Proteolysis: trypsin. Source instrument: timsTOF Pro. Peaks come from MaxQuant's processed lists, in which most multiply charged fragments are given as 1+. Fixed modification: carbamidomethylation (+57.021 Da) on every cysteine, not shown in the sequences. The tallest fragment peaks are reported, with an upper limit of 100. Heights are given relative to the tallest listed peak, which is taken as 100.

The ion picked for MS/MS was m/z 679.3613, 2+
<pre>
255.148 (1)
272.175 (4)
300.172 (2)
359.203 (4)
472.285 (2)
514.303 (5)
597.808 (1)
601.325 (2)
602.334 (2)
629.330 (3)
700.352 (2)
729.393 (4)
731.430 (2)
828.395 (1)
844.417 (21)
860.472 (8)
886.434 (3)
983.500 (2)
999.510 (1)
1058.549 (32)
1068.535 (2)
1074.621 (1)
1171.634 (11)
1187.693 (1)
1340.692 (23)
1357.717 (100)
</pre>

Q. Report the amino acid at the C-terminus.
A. R, that is, arginine.

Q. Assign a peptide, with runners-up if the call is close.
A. WLK[+86.0368]DQELSPR (90%)

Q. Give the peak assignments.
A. 255.148 y2-NH3+; 272.175 y2+; 300.172 b2+; 359.203 y3+; 472.285 y4+; 514.303 b3+; 601.325 y5+; 629.330 b4+; 729.393 y6+; 844.417 y7+; 886.434 b6+; 999.510 b7+; 1058.549 y8+; 1068.535 b8-H2O+; 1171.634 y9+; 1357.717 parent+

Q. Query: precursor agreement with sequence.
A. The m/z should be 679.3592 in theory, so the error is +3.2 ppm.